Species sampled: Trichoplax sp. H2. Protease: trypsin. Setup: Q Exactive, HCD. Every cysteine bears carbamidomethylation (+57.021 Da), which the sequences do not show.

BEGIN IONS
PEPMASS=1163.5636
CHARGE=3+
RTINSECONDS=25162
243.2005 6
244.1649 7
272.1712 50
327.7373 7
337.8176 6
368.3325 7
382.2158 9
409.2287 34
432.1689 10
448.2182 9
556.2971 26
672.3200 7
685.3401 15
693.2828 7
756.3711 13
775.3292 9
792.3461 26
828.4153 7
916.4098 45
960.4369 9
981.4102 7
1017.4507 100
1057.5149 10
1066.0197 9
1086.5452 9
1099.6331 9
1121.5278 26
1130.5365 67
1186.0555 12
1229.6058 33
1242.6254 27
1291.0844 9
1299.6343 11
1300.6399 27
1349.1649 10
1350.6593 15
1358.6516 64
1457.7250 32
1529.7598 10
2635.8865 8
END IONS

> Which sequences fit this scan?
TDQSFNVVDIKPANMEELVEVITCAEFHPR
How sure: 0.99

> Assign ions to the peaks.
y8+ 1017.45 | y9+ 1130.54 | y11+ 1358.65 | y2+ 272.17 | y7+ 916.41 | y3+ 409.23 | y10+ 1229.61 | y12+ 1457.73 | b7+ 792.35 | y4+ 556.30 | y19++ 1121.53 | y5+ 685.34 | y6+ 756.37 | y22++ 1299.63 | b14+ 1529.76 | b4+ 432.17 | y23++ 1349.16 | b19-NH3++ 1057.51 | internal-SFNV 448.22 | b7-NH3+ 775.33 | b19++ 1066.02 | b6+ 693.28

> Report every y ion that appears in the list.
y2, y3, y4, y5, y6, y7, y8, y9, y10, y11, y12, y19, y22 and y23.

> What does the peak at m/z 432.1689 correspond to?
m/z 432.1689 is assigned as b4+, that is, the first 4 residues (TDQS), charge 1+.

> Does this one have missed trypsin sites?
No site was missed.

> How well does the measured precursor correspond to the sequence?
Since the calculated m/z is 1163.5657, the error works out to -1.8 ppm.